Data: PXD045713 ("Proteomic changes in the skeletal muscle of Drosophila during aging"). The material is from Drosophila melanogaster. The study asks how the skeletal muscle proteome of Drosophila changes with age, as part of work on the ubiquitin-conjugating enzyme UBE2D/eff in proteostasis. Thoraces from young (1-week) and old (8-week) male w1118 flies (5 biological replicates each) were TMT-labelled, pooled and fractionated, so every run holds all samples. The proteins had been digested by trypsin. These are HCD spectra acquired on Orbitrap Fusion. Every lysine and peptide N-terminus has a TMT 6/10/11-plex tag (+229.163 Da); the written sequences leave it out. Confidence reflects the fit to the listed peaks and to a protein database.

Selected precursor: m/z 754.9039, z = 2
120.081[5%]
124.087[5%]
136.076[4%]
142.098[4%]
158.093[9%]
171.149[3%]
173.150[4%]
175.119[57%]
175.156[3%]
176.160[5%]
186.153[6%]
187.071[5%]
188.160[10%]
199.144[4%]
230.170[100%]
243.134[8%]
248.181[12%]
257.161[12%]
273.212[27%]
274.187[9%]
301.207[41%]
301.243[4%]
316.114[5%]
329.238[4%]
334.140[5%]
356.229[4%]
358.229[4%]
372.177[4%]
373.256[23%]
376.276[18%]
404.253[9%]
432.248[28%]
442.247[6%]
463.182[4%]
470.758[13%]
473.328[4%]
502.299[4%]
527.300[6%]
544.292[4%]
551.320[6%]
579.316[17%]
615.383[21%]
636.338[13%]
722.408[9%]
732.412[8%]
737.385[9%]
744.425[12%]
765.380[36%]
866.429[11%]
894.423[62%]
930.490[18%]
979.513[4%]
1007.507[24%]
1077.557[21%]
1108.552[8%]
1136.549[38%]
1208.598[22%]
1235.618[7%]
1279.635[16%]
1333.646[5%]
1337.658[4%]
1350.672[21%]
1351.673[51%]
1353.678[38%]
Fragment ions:
* 175.119 = y1
* 274.187 = y2
* 373.256 = y3
* 502.299 = y4
* 615.383 = y5
* 744.425 = y6
* 930.490 = y8
* 1077.557 = y9
* 1208.598 = y10
* 301.207 = b1
* 432.248 = b2
* 579.316 = b3
* 636.338 = b4
* 765.380 = b5
* 894.423 = b6
* 1007.507 = b7
* 1136.549 = b8
* 1235.618 = b9
* 158.093 = y1-17
* 257.161 = y2-17
* 356.229 = y3-17
* 273.212 = a1
* 404.253 = a2
* 551.320 = a3
* 737.385 = a5
* 866.429 = a6
* 979.513 = a7
* 1108.552 = a8
* 171.149 = int. VV-28
* 187.071 = int. GE
* 199.144 = int. VV
* 243.134 = int. EL
* 316.114 = int. GEE
* 334.140 = int. FGE
* 372.177 = int. EEL
* 463.182 = int. FGEE
* 120.081 = immonium F
* 230.170 = cleaved tag
Possible identities:
1) AMFGEELEVVR [confident, 99%]
Molecular formula: C64[13C]4H110N15[15N]O20S; Calculated monoisotopic mass: 1507.7908 Da; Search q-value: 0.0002; Protein match: Protein flightless-1 (fliI, Q24020); Residues: 991-1001; Protein's organism: Drosophila melanogaster; Neutral mass: 1507.793 Da